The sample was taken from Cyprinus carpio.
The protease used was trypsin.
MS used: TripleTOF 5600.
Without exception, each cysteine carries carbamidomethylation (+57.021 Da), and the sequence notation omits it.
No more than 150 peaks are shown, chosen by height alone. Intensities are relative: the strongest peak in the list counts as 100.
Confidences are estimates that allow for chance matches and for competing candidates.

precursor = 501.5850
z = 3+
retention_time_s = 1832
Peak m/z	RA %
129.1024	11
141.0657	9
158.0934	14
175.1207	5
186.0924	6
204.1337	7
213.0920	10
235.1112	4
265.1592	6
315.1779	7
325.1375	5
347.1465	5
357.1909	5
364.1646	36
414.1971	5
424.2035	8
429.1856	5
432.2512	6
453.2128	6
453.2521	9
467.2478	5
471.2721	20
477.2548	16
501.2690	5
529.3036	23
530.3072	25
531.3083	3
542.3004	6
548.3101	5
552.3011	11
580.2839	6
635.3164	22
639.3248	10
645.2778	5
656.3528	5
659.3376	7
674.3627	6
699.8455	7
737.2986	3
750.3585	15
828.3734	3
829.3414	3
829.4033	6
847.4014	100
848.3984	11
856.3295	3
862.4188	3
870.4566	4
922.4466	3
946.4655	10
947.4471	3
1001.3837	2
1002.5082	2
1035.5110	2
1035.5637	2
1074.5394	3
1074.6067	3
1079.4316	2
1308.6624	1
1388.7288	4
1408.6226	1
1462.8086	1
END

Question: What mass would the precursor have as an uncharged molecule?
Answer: Applying (m/z − 1.00728) × 3 yields 1501.733 Da.

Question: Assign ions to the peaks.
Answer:
129.10: y1-18
158.09: a2
204.13: y2
364.16: y3
424.20: y8^2
429.19: b4
471.27: int(GWKV)
477.25: y4
635.32: y6
639.32: b6-17
656.35: b6
659.34: y12^2
750.36: y7
829.40: y8-18
847.40: y8
848.40: y8+i
946.47: y9

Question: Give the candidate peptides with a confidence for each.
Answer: NAGWKVPDSAICGK, very strong, 99%

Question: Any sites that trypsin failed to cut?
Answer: 1 missed, following K5.